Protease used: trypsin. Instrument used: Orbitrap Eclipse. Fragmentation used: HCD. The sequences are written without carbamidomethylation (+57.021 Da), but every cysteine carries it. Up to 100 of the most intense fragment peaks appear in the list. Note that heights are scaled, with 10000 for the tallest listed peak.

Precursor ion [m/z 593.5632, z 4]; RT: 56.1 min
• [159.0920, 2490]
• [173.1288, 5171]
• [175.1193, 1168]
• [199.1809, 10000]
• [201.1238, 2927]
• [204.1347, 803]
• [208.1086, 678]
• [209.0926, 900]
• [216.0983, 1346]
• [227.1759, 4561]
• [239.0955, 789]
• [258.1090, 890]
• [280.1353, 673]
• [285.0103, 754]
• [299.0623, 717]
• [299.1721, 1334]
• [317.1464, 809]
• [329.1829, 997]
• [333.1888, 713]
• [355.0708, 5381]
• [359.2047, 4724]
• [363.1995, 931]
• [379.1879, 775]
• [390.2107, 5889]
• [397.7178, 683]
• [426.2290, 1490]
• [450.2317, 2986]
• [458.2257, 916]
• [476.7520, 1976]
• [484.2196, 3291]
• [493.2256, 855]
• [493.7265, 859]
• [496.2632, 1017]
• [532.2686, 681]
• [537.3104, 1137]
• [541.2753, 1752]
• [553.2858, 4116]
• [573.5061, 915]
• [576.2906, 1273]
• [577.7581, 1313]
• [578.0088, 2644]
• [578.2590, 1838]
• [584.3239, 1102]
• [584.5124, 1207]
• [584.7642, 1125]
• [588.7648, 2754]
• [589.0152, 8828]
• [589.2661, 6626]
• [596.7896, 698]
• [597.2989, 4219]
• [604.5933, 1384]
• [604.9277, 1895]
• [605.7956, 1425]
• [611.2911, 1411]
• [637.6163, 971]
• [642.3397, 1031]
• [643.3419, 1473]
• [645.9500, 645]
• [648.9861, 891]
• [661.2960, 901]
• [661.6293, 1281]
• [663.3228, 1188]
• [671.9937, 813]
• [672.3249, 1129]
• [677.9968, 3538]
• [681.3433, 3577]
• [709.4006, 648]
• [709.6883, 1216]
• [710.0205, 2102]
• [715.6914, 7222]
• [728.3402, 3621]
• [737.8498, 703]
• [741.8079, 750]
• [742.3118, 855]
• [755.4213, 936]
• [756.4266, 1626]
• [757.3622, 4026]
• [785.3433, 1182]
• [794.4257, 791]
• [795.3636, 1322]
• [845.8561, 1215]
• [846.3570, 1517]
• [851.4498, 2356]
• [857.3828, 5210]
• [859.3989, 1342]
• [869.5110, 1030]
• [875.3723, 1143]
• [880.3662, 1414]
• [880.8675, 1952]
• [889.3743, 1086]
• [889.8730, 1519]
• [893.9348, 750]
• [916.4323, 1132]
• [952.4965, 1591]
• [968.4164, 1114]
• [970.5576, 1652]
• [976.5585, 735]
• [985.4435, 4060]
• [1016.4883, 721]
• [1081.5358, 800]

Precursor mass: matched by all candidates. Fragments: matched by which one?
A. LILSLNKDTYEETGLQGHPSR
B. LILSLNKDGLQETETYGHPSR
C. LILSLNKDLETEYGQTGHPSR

The answer is LILSLNKDTYEETGLQGHPSR, option A. Matched b and y ions stand at 23 for A, 15 for B and 14 for C.

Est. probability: 99%
Annotation: 175.1193 = y1, 199.1809 = a2, 227.1759 = b2, 299.1721 = GLQ internal, 359.2047 = y3, 397.7178 = y7^2, 426.2290 = y8^2, 476.7520 = y9^2, 496.2632 = y4, 532.2686 = y10-18^2, 541.2753 = y10^2, 553.2858 = y5, 596.7896 = y11-18^2, 605.7956 = y11^2, 611.2911 = y16^3, 648.9861 = y17^3, 677.9968 = y18^3, 681.3433 = y6, 715.6914 = y19^3, 737.8498 = y13^2, 794.4257 = y7, 795.3636 = y14^2, 851.4498 = y8, 916.4323 = y16^2, 952.4965 = y9, 1016.4883 = y18^2, 1081.5358 = y10